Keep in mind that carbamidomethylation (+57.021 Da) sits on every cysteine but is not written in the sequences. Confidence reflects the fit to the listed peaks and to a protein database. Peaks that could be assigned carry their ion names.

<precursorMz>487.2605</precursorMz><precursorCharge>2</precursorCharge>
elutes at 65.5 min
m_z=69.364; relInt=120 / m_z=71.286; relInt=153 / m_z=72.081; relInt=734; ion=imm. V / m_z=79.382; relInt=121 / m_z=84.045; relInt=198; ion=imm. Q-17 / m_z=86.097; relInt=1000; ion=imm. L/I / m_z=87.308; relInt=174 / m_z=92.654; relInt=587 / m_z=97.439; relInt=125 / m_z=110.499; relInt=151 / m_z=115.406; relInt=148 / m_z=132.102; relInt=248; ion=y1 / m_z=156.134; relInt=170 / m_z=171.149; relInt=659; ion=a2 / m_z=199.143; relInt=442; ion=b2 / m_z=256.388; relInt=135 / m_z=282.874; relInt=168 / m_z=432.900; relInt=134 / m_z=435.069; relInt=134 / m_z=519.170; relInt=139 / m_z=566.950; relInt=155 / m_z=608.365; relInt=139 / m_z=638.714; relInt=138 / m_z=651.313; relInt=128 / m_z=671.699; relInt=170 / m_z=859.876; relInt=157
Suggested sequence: VVIANCGQL, very likely, 90%
Modified residues: only the fixed ones | Calculated monoisotopic mass: 972.5063 Da | Mass error: +0.2 ppm | Matched intensity: 50% | Cleavages seen: 2 of 8 | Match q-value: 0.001 | Source protein: Peptidyl-prolyl cis-trans isomerase (LOC115592637, A0A671YJV0) | Organism: Sparus aurata | Measured neutral mass: 972.506 Da

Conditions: In terms of species, the sample is from Sparus aurata. Sample conditions: material: skin mucus; treatment: hypoxia. Peptides were generated by digestion with trypsin. The experiment used Q Exactive as its mass spectrometer.